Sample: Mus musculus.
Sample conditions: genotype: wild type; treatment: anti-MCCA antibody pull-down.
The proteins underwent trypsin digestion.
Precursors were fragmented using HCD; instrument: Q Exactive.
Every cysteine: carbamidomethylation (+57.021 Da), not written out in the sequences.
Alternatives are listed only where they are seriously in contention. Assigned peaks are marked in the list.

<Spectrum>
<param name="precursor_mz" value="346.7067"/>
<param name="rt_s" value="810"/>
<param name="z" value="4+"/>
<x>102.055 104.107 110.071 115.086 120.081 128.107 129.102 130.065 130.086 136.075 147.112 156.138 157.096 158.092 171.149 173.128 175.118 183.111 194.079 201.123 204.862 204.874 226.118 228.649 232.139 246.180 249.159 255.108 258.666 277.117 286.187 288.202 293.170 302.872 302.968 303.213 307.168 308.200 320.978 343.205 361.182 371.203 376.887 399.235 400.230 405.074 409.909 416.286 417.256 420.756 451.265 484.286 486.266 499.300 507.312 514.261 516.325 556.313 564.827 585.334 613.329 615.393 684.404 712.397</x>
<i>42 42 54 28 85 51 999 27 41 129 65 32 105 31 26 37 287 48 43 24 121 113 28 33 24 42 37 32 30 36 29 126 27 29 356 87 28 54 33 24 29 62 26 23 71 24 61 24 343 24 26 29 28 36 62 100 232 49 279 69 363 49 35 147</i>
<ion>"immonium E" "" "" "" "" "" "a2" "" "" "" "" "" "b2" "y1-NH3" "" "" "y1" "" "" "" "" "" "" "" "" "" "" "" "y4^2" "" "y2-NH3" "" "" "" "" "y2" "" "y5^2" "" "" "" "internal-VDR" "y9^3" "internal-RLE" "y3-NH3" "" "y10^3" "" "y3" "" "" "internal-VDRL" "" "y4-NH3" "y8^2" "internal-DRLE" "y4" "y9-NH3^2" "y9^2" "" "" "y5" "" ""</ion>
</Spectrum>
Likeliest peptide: GVVDRLEVVNKR, almost certain, 99%
Elemental formula: C59H106N20O18 | Intensity explained: 54% | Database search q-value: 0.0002 | Source protein: Mitochondrial inner membrane m-AAA protease component AFG3L2 (Afg3l2, Q8JZQ2) | Protein positions: 182-193 | Taxon: Mus musculus | Observed mass: 1382.798 Da